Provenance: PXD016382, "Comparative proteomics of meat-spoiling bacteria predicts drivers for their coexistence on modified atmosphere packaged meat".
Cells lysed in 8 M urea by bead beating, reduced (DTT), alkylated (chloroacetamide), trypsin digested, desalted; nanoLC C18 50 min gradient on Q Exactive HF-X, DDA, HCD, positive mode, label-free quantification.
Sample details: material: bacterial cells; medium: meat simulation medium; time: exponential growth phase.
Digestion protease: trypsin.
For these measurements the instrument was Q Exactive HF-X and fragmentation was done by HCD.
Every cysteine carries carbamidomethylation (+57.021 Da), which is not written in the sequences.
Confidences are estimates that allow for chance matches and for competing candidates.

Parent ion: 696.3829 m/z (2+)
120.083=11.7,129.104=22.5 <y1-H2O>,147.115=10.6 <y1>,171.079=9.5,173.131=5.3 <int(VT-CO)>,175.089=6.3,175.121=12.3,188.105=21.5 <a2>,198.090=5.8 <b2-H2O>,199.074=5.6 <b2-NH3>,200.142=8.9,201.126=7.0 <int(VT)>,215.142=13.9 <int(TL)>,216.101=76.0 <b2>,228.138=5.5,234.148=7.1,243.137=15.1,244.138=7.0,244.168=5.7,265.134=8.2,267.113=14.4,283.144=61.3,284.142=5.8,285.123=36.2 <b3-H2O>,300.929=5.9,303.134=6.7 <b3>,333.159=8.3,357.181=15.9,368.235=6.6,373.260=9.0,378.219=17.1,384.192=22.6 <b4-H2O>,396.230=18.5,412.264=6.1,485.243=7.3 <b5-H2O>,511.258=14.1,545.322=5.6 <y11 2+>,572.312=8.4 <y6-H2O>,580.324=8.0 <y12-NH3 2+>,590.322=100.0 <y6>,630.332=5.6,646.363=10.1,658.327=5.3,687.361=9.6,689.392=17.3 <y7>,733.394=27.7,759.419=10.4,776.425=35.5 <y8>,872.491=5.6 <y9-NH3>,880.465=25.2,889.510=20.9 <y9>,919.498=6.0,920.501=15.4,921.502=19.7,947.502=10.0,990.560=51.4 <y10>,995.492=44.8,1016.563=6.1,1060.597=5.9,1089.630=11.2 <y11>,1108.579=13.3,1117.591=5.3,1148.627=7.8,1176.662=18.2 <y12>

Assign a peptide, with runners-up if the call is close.
NTSVTLSVPGSTTK, probability 0.99

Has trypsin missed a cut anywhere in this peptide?
Zero missed sites.

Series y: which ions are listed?
y1, y6, y7, y8, y9, y10, y11 and y12.